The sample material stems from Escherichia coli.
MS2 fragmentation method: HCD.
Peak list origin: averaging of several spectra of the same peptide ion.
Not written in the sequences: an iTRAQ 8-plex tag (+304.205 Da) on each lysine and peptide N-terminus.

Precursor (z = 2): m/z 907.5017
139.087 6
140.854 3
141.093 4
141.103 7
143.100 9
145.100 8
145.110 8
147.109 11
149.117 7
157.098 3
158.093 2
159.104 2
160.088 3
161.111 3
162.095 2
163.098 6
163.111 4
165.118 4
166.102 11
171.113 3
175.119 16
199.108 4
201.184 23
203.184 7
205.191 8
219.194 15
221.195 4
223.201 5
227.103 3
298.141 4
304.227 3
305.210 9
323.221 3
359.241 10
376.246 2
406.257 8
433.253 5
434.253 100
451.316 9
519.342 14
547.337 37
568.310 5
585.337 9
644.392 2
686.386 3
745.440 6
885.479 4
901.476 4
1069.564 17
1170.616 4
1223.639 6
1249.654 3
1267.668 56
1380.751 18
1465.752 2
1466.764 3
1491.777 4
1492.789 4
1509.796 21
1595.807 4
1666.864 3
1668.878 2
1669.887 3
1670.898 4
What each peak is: 175.119 is y1 +R; 359.241 is y3 +AL; 585.337 is y5 +PE; 686.386 is y6 +T; 901.476 is y8 +SQ; 1069.564 is y10 +PA; 1170.616 is y11 +T; 1267.668 is y12 +P; 1380.751 is y13 +L; 434.253 is b1 +E; 547.337 is b2 +L; 644.392 is b3 +P; 745.440 is b4 +T; 158.093 is y1-NH3; 568.310 is y5-NH3; 1249.654 is y12-H2O; 406.257 is a1; 519.342 is a2; 171.113 is int(PT-CO); 199.108 is int(PT); 227.103 is int(PE); 298.141 is int(PEA); 305.210 is whole tag
Assignment: ELPTPASQTPEALR - 0.99
Modified residues: only the fixed ones
Intensity explained: 58%
Species: Escherichia coli
Stretches of unproven order: P5-A6, S7-Q8, P10-E11, A12-L13